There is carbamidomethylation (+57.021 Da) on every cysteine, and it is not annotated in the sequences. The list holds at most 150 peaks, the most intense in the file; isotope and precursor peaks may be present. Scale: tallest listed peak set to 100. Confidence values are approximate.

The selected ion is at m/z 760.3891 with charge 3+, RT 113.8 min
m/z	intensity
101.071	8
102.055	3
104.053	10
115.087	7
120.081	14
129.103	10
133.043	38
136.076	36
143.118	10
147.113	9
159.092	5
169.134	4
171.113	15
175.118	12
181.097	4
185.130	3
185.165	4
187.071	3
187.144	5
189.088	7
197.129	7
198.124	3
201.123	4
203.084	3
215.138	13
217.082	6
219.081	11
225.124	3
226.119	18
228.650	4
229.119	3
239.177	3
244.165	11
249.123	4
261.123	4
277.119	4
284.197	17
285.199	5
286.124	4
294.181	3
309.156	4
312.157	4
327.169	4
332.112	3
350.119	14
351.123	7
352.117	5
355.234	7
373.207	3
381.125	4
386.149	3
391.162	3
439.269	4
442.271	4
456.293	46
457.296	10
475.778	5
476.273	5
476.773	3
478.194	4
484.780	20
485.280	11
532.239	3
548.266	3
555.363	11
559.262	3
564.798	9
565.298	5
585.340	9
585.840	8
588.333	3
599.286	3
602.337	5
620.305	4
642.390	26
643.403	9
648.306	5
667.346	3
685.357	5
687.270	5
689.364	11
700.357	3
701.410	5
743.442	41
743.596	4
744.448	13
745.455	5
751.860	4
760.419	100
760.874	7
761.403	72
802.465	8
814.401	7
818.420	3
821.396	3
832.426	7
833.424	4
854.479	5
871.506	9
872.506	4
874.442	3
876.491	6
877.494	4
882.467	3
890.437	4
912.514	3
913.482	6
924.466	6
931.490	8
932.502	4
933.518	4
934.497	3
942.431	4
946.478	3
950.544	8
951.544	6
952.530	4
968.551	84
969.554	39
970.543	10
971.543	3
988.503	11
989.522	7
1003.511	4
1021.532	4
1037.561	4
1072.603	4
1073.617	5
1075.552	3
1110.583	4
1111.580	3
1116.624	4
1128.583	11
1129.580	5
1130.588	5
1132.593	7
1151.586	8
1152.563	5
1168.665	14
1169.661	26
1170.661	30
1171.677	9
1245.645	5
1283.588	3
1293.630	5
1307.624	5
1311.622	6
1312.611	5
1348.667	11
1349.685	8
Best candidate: GLLASGGEFVGYCPQTSVPALR (high, 99%)
PTMs: only the fixed ones; Elemental formula: C101H159N27O31S; Precursor mass error: +1.7 ppm; Intensity explained: 52%; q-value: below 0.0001; Measured neutral mass: 2278.145 Da; Order not fixed by the main ion series: G1-L2, G6-E8, P19-L21
Marked peaks:
* 101.071 = imm. Q
* 102.055 = imm. E
* 120.081 = imm. F
* 133.043 = imm. C(cam)
* 136.076 = imm. Y
* 143.118 = a2+
* 169.134 = VP-CO internal
* 171.113 = b2+
* 175.118 = y1+
* 185.130 = LA internal
* 187.071 = GE internal
* 189.088 = TS internal
* 197.129 = VP internal
* 198.124 = PQ-CO internal
* 226.119 = PQ internal
* 228.650 = y4++
* 249.123 = EF-CO internal
* 277.119 = EF internal
* 284.197 = b3+
* 285.199 = b3+ isotope
* 309.156 = PQT-H2O internal
* 327.169 = PQT internal
* 355.234 = b4+
* 381.125 = GYC internal
* 386.149 = CPQ internal
* 391.162 = GGEF internal
* 439.269 = y4-NH3+
* 442.271 = b5+
* 456.293 = y4+
* 457.296 = y4+ isotope
* 475.778 = y9-H2O++
* 476.273 = y9-NH3++
* 476.773 = y9-NH3++ isotope
* 484.780 = y9++
* 485.280 = y9++ isotope
* 555.363 = y5+
* 564.798 = y10++
* 565.298 = y10++ isotope
* 642.390 = y6+
* 667.346 = b8-H2O+
* 685.357 = b8+
* 743.442 = y7+
* 744.448 = y7+ isotope
* 745.455 = y7+ 2nd isotope
* 814.401 = b9-H2O+
* 832.426 = b9+
* 833.424 = b9+ isotope
* 854.479 = y8-NH3+
* 871.506 = y8+
* 872.506 = y8+ isotope
* 913.482 = b10-H2O+
* 931.490 = b10+
* 950.544 = y9-H2O+
* 951.544 = y9-H2O+ isotope
* 968.551 = y9+
* 969.554 = y9+ isotope
* 988.503 = b11+
* 1110.583 = y10-H2O+
* 1111.580 = y10-H2O+ isotope
* 1128.583 = y10+
* 1129.580 = y10+ isotope
* 1130.588 = y10+ 2nd isotope
* 1151.586 = b12+
* 1311.622 = b13+
* 1348.667 = y12+

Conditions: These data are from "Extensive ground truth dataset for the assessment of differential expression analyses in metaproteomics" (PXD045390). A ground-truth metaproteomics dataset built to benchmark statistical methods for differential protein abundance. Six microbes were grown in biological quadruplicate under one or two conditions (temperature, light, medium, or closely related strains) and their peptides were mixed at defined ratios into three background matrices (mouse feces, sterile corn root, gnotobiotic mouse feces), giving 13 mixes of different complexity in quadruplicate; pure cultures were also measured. Protein digestion was performed with trypsin. The fragmentation method was HCD, and the measurements were made on Orbitrap Exploris 480.